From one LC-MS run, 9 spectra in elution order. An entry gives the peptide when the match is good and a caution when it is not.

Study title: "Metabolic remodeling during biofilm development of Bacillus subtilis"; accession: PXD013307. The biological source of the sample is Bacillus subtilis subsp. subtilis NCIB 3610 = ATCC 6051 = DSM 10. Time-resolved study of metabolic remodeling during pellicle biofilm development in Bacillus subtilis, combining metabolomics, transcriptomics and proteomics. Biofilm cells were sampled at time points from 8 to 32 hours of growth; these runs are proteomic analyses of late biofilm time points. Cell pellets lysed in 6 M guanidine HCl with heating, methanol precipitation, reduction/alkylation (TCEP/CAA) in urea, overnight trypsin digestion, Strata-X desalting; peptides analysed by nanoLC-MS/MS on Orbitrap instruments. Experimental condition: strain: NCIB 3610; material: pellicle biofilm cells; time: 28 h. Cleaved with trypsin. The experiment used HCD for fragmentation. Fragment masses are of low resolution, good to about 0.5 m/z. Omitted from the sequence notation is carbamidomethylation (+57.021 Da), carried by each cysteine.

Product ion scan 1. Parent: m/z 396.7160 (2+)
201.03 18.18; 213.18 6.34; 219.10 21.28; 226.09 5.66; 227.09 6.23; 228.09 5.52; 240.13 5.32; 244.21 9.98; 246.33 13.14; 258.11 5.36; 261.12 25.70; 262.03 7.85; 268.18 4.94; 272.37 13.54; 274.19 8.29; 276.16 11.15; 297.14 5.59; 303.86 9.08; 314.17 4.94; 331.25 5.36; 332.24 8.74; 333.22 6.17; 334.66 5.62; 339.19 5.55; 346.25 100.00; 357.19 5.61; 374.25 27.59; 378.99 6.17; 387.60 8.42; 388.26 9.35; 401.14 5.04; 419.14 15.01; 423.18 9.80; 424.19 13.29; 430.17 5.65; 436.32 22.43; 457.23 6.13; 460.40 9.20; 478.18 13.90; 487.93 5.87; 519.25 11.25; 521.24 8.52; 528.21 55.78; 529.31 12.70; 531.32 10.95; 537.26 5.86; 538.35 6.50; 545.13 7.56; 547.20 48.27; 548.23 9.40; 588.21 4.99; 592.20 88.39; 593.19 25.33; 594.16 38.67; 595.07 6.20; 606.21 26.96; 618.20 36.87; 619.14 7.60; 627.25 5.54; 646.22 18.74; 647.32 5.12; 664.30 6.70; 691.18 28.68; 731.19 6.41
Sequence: TVAM[+15.9949]INK, probability 75%
Fragment assignments:
201.03: b2+
261.12: y2+
346.25: y6++
357.19: y3-NH3+
374.25: y3+
387.60: p-H2O++
401.14: b4-H2O+
419.14: b4+
521.24: y4+
592.20: y5+
593.19: y5+ isotope
646.22: b6+
647.32: b6+ isotope
691.18: y6+

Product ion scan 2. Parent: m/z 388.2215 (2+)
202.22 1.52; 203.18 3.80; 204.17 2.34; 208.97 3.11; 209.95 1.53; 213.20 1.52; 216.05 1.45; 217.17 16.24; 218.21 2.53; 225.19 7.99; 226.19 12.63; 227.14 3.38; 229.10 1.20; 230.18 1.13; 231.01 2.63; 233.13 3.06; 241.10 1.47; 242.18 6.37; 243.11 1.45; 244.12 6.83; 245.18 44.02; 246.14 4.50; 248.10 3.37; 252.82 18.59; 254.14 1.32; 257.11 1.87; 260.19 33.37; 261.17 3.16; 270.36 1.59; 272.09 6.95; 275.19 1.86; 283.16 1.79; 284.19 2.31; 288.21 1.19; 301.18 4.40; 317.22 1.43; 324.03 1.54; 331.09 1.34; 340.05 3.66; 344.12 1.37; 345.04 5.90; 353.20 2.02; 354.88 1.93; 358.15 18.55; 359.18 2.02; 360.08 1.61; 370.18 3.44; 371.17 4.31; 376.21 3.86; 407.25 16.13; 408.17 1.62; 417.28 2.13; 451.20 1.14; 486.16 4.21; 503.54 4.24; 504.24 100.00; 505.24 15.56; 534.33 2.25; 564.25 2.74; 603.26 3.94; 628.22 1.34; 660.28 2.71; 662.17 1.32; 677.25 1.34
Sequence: DGVPFLK, probability 80%
Fragment assignments:
242.18: y2-H2O+
244.12: a3+
252.82: y4++
260.19: y2+
272.09: b3+
407.25: y3+
408.17: y3+ isotope
504.24: y4+
505.24: y4+ isotope
603.26: y5+
660.28: y6+

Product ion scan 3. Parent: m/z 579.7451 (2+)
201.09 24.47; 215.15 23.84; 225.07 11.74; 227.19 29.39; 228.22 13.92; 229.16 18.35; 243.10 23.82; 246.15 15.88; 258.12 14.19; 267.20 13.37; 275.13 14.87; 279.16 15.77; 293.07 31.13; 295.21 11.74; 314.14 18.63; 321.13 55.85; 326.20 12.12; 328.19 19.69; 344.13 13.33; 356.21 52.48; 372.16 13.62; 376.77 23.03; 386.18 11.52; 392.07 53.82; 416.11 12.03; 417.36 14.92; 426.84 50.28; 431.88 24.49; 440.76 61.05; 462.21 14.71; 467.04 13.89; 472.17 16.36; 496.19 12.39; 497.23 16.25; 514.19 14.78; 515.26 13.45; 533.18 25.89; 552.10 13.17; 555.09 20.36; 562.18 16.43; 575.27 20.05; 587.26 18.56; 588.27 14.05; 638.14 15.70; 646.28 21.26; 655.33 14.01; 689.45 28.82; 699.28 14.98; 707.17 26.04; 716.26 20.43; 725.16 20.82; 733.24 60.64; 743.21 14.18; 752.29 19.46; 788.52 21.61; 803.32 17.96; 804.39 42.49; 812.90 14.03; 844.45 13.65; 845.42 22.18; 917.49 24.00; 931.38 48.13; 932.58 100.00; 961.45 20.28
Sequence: unidentified

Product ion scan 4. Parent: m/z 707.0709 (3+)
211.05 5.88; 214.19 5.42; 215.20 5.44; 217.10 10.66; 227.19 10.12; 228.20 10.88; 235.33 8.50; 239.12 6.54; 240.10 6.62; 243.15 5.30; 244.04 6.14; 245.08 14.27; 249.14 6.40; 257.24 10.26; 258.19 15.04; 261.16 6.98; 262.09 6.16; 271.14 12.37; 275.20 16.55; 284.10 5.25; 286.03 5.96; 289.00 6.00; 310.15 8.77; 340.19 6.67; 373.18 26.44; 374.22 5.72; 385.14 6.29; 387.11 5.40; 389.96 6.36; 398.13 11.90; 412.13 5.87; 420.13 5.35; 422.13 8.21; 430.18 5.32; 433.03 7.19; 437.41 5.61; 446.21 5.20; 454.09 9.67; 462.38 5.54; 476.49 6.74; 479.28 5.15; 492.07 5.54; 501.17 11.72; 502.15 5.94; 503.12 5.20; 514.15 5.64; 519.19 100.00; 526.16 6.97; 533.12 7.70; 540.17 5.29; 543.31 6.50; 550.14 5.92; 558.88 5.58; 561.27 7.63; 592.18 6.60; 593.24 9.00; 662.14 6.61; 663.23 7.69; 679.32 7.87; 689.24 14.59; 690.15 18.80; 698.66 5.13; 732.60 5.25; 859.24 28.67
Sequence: no confident match

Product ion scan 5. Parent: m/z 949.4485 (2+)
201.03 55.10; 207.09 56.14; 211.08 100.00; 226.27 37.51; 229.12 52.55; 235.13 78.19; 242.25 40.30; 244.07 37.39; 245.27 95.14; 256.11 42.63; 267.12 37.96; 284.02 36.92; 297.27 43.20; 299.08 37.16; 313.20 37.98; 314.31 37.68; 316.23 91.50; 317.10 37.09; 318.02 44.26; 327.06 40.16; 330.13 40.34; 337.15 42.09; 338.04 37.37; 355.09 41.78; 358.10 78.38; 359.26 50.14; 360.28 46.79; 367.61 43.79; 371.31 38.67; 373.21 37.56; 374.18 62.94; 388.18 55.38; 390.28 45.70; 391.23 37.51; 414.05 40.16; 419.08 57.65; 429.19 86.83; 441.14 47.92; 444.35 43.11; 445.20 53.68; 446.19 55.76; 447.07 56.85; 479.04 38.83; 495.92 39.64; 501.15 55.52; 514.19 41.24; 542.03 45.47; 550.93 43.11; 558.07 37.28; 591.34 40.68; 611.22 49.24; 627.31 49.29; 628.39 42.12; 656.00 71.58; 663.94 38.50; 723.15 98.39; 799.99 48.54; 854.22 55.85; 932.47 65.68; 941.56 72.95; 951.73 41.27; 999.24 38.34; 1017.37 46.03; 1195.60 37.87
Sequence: no confident match

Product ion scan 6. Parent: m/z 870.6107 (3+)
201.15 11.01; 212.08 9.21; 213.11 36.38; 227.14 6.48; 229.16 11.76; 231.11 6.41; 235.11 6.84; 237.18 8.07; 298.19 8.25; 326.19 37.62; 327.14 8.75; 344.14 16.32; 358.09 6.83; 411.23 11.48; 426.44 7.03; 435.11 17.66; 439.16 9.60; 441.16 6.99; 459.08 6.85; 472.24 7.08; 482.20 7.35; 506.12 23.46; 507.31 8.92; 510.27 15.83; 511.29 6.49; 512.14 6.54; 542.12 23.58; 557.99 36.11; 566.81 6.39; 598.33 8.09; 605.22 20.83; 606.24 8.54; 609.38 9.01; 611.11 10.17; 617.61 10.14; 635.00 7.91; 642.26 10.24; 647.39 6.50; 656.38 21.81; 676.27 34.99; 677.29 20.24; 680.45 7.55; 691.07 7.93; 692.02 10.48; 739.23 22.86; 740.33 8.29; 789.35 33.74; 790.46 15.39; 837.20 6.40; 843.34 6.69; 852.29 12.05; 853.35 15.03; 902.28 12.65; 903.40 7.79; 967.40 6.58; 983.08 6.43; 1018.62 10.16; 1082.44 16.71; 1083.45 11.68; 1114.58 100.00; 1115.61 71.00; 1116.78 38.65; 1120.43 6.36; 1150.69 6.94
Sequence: none found

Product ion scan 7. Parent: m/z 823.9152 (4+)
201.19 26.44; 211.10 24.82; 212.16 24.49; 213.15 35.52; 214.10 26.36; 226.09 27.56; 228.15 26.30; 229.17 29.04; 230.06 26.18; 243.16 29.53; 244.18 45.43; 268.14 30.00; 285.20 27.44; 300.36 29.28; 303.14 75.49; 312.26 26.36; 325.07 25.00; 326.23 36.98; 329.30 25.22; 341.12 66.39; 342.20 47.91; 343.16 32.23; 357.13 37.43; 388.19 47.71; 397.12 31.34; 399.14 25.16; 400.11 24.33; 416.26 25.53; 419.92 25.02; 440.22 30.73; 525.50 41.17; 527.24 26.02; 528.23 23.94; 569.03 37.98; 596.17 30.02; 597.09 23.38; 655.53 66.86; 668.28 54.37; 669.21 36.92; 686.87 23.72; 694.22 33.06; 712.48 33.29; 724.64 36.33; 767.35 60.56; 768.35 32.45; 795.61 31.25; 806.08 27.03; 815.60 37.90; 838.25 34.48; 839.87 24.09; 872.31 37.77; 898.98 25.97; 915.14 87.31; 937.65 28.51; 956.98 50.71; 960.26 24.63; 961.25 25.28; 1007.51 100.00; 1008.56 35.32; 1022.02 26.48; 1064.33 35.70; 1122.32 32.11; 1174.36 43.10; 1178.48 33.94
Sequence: none found

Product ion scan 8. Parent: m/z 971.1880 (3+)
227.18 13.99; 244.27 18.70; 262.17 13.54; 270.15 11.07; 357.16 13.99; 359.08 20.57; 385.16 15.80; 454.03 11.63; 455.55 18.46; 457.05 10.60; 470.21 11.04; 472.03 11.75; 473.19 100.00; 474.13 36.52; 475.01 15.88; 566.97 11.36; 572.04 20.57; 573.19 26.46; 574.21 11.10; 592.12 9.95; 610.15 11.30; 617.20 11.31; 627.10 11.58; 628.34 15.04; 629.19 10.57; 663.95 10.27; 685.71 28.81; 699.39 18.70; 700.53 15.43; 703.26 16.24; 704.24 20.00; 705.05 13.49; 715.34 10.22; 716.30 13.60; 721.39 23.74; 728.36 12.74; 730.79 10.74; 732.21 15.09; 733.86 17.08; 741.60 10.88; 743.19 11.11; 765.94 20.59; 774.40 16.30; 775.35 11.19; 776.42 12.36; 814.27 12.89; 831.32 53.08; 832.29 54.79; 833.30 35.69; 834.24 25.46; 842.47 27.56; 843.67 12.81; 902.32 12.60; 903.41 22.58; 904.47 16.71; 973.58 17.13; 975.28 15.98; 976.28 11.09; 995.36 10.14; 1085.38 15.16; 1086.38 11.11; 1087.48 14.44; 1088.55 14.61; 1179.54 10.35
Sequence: unassigned

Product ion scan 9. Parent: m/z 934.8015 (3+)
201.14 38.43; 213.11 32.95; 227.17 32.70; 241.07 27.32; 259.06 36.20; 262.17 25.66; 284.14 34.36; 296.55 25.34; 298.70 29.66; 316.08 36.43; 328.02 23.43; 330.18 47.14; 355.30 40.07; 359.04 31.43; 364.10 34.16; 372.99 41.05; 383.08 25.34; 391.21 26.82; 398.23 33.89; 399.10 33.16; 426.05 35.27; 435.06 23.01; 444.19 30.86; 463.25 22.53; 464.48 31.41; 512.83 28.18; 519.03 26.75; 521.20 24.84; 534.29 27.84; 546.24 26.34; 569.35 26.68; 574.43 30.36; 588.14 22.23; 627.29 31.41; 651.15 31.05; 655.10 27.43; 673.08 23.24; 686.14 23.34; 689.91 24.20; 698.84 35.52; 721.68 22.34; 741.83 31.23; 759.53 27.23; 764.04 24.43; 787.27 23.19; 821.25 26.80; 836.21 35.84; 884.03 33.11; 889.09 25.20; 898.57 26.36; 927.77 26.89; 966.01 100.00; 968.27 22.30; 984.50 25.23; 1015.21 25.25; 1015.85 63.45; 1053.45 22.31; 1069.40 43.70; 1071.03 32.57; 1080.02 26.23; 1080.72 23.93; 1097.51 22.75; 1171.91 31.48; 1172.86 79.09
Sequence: unidentified